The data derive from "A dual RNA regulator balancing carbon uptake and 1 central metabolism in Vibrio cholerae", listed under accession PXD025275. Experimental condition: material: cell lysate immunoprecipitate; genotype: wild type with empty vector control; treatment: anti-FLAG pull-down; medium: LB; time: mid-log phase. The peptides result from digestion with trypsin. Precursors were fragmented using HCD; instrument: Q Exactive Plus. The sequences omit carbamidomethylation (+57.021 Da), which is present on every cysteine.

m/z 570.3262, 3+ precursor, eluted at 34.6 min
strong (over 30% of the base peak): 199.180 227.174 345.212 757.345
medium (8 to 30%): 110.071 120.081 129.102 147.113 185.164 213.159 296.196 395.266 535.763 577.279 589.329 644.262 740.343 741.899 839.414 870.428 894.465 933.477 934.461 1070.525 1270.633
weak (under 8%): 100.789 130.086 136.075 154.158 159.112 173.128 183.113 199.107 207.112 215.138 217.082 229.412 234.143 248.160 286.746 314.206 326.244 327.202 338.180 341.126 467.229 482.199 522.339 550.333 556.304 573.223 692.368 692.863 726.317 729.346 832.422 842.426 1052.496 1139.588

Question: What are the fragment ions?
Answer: 147.11: y1 +K, 248.16: y2 +T, 345.21: y3 +P, 589.33: y5 +PF, 832.42: y7 +EN, 933.48: y8 +T, 467.23: y8 2+, 1070.53: y9 +H, 535.76: y9 2+, 1270.63: y11 +TV, 692.37: y12 2+ +L, 741.90: y13 2+ +V, 227.17: b2 +II, 326.24: b3 +V, 129.10: y1-H2O, 130.09: y1-NH3, 327.20: y3-H2O, 1052.50: y9-H2O, 199.18: a2, 185.16: int IV-CO, 199.11: int PT, 213.16: int IV, 215.14: int LT, 296.20: int VLT-H2O, 314.21: int VLT, 338.18: int TVH, 482.20: int HTEN, 110.07: immonium H, 120.08: immonium F

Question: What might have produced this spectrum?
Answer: {"IIVLTVHTENPFPTK": "99%"}

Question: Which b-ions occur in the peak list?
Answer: b2 and b3.

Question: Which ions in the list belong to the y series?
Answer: y1, y2, y3, y5, y7, y8, y9, y11, y12 and y13.

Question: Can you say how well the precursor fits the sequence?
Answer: Calc. m/z 570.3259, error +0.5 ppm.